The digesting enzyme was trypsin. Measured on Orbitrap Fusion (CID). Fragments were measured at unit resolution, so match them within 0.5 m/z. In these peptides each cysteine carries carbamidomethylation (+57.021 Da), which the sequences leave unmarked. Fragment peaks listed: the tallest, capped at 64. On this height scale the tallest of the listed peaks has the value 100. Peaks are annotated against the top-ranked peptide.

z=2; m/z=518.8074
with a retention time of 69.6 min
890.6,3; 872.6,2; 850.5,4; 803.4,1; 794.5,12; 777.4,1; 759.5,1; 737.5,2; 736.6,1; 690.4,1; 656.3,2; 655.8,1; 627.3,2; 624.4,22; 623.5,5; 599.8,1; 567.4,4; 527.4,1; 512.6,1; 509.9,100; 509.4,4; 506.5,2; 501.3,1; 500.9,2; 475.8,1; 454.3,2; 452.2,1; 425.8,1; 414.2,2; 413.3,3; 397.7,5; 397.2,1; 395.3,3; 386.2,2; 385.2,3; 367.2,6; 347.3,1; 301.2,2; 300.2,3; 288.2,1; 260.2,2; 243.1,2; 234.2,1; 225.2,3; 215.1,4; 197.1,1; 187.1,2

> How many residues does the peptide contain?
10 amino acid residues.

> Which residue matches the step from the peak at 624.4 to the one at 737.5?
A difference of 113.1 is observed; it matches leucine or isoleucine (L/I), residue mass 113.1.

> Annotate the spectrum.
567.4 y5, 624.4 y6, 737.5 y7, 794.5 y8, 397.7 y8++, 243.1 b2, 300.2 b3, 413.3 b4, 225.2 b2-H2O, 395.3 b4-H2O, 509.4 b6-H2O, 215.1 a2, 385.2 a4, 509.9 precursor-H2O++

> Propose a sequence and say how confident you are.
ELGIGGLHIK
Reliability: high, 99%
Could also be: n/a

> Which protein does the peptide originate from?
40S ribosomal protein S14 (AB1Y20_021180, A0AB34JHK8), residues 87 to 96.

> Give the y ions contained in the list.
y5, y6, y7 and y8.